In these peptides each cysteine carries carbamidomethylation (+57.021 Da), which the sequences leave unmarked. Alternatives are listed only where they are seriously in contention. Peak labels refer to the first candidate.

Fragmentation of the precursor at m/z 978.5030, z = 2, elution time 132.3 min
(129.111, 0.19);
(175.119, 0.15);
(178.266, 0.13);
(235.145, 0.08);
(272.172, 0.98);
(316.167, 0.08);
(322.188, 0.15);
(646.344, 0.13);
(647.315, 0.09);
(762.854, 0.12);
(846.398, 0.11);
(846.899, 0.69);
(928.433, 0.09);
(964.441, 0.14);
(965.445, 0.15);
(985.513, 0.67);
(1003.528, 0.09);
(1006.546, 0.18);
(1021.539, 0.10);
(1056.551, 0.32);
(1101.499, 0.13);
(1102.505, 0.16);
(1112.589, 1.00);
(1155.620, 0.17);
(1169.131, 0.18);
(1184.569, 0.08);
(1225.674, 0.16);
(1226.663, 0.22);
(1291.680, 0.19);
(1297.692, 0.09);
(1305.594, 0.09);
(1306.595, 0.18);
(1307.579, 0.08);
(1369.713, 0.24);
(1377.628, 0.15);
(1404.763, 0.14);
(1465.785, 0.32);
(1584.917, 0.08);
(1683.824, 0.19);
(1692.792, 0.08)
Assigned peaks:
mz,ion
175.119,y1+ +R
322.188,y2+ +F
985.513,y9+
1056.551,y10+ +A
1155.620,y11+ +V
1226.663,y12+ +A
1297.692,y13+ +A
1465.785,y15+ +PA
Best hit: QFSQPAAAVAPPPSVADFR
Chance of being right: 90%
Modifications: none | Calculated mass: 1954.9901 Da | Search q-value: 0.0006 | From protein: Protein-glutamate methylesterase/protein-glutamine glutaminase (cheB, Q2KCH8) | Protein positions: 133-151 | Neutral mass: 1954.991 Da | Order not fixed by the main ion series: Q1-Q4, P5-A6, P11-D17

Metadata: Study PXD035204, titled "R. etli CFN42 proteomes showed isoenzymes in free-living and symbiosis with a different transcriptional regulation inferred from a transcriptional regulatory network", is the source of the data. The material is from Rhizobium etli CFN 42. Sample details: strain: CFN42; material: free-living cells; setting: free-living culture; time: 6 h growth; medium: minimal medium with ammonium chloride and succinate. The enzyme used for digestion was trypsin. Run on LTQ, fragmented with HCD.